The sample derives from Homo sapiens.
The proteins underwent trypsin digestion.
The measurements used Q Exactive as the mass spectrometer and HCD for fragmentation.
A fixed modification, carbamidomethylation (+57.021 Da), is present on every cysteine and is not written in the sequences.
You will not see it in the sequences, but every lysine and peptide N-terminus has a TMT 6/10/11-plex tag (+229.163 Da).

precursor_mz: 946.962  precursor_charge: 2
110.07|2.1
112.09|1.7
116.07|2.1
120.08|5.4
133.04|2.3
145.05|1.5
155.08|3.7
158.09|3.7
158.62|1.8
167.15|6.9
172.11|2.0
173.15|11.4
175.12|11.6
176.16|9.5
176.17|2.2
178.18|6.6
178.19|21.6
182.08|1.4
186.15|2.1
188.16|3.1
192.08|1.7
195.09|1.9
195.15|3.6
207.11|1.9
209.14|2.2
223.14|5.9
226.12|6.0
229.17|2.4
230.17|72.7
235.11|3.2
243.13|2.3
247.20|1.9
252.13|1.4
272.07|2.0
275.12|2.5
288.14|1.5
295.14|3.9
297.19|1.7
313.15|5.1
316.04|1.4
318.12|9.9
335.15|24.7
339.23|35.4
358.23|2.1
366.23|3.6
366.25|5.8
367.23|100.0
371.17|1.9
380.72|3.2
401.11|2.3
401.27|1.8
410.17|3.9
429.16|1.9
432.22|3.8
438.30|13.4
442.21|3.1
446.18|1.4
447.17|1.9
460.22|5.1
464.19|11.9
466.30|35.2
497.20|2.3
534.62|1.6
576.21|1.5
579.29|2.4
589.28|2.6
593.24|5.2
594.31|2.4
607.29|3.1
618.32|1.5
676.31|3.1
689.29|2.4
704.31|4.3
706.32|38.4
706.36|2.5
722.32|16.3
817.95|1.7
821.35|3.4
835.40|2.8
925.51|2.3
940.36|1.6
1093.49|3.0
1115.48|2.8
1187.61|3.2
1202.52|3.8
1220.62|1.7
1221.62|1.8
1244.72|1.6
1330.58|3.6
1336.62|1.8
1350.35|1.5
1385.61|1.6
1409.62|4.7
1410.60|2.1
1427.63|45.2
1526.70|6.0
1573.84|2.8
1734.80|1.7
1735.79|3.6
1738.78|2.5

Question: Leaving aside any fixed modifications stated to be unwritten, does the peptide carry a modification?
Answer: None to report.

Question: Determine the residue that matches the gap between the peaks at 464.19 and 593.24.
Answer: Taking the difference yields 129.05, in agreement with glutamate (E), residue mass 129.04.

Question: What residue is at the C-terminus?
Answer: Arginine, R.

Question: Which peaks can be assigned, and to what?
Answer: 110.07 (H immonium), 112.09 (R-NH3 immonium), 120.08 (F immonium), 133.04 (C(cam) immonium), 155.08 (int. PG), 158.09 (y1-NH3), 175.12 (y1), 207.11 (int. SF-CO), 226.12 (int. PGA), 230.17 (whole tag), 235.11 (int. SF), 243.13 (int. IE), 313.15 (int. PGAS), 318.12 (y2-NH3), 335.15 (y2), 339.23 (a1), 367.23 (b1), 410.17 (int. FFD), 438.30 (a2), 446.18 (y3-H2O), 447.17 (y3-NH3), 460.22 (int. PGASF), 464.19 (y3), 466.30 (b2), 497.20 (int. SFFD), 576.21 (y4-NH3), 593.24 (y4), 594.31 (b9++), 607.29 (int. PGASFF), 689.29 (y5-NH3), 706.32 (y5), 706.36 (b11-H2O++), 821.35 (y6), 925.51 (b7), 1115.48 (y8), 1187.61 (b9), 1202.52 (y9), 1330.58 (y11), 1409.62 (y12-H2O), 1410.60 (y12-NH3), 1427.63 (y12), 1526.70 (y13)

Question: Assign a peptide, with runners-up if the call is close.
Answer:
1. HVPGASFFDIEECR [near certain]

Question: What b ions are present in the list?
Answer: b1, b2, b7 and b9.

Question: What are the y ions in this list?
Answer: y1, y2, y3, y4, y5, y6, y8, y9, y11, y12 and y13.

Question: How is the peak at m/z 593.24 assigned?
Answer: What appears at m/z 593.24 is y4, namely the last 4 residues (EECR), charge 1+.